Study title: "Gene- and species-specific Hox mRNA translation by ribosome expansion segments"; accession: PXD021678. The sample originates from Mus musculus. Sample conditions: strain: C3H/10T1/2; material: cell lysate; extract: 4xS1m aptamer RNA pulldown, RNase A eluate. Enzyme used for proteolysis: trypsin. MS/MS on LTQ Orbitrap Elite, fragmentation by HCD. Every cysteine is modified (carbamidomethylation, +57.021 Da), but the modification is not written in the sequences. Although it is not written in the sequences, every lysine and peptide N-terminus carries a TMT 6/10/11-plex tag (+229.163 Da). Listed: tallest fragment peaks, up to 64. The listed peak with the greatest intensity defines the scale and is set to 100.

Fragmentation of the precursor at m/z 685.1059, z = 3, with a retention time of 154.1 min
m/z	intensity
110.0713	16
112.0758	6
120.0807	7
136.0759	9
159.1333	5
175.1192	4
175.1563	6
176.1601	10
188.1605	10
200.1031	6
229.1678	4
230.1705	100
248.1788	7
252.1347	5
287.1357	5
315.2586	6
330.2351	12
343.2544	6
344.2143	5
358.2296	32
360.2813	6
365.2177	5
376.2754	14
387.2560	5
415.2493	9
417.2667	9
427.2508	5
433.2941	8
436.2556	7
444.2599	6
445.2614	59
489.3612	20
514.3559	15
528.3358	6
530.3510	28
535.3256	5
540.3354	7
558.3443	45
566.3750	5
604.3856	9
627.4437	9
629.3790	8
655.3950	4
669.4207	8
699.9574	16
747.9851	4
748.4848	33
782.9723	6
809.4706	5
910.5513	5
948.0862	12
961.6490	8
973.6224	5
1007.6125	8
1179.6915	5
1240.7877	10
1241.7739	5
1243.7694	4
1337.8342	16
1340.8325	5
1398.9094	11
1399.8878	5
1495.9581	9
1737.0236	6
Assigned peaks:
  230.17 intact tag
  252.13 int(PPG)
  330.24 a1
  358.23 b1
  365.22 int(LPPG)
  376.28 y1
  417.27 a2
  427.25 b2-H2O
  436.26 int(PPGLA)
  445.26 b2
  489.36 y2
  530.35 a3
  535.33 int(PPGLAV)
  540.34 b3-H2O
  558.34 b3
  566.38 y6²⁺
  604.39 y3
  655.40 b4
  699.96 y9²⁺
  748.48 y10²⁺
  782.97 b11²⁺
  809.47 b6
  961.65 y4
  1398.91 y9
  1495.96 y10
Best candidate: QSLPPGLAVKDLK
Match confidence: very strong, 99%
Elemental formula: C86[13C]12H168N19[15N]3O24; Mass error: +2.1 ppm; Matched intensity: 62%; Bond coverage: 10 of 12; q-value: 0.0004; Protein: Large ribosomal subunit protein eL38 (Rpl38, Q9JJI8); Organism: Mus musculus; Precursor neutral mass: 2052.296 Da; Order not shown by the fragments: P5-G6, A8-V9